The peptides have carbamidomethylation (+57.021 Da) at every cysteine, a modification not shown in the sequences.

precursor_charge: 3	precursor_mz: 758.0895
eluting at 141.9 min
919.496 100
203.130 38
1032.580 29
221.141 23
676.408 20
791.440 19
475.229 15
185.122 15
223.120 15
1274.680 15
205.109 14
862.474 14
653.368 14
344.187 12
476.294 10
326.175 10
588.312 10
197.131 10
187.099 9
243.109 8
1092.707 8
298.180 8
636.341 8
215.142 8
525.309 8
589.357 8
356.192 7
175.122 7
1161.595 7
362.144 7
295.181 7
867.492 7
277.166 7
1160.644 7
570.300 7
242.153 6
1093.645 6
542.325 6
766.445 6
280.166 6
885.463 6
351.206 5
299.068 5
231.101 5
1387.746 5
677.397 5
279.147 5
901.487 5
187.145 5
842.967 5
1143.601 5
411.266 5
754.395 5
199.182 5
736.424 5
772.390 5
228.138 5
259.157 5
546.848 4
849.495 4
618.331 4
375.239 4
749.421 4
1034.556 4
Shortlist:
* LTEMLPSILNQLGADSLTSLR | 99%
Modified residues: none
Precursor error: +14.2 ppm
Matched intensity: 61%
Protein match: Transcription factor BTF3 (BTF3, P20290)
Organism: Homo sapiens
Observed mass: 2271.247 Da
Specificity: one end was not made by the enzyme
Residues whose order the peaks leave open: L1-T2, P6-S7, S16-L17, S19-L20
Fragment annotation: 175.122 y(1)+, 375.239 y(3)+, 476.294 y(4)+, 676.408 y(6)+, 791.440 y(7)+, 862.474 y(8)+, 919.496 y(9)+, 1032.580 y(10)+, 1160.644 y(11)+, 1274.680 y(12)+, 1387.746 y(13)+, 842.967 y(16)++, 215.142 b(2)+, 344.187 b(3)+, 475.229 b(4)+, 588.312 b(5)+, 772.390 b(7)+, 901.487 y(9)-H2O+, 1143.601 y(11)-NH3+, 197.131 b(2)-H2O+, 326.175 b(3)-H2O+, 570.300 b(5)-H2O+, 754.395 b(7)-H2O+, 867.492 b(8)-H2O+, 187.145 a(2)+, 228.138 int. LN, 231.101 int. TE, 242.153 int. QL, 280.166 int. LPS-H2O, 298.180 int. LPS, 362.144 int. TEM, 411.266 int. LPSI, 525.309 int. PSILN, 653.368 int. PSILNQ

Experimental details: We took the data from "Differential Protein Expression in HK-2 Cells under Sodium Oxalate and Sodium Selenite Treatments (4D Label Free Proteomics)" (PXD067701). The sample derives from Homo sapiens. Conditions of this sample: strain: HK-2; material: cells. Proteins were proteolysed with trypsin. Mass spectrometer: Q Exactive. Fragmentation method: HCD.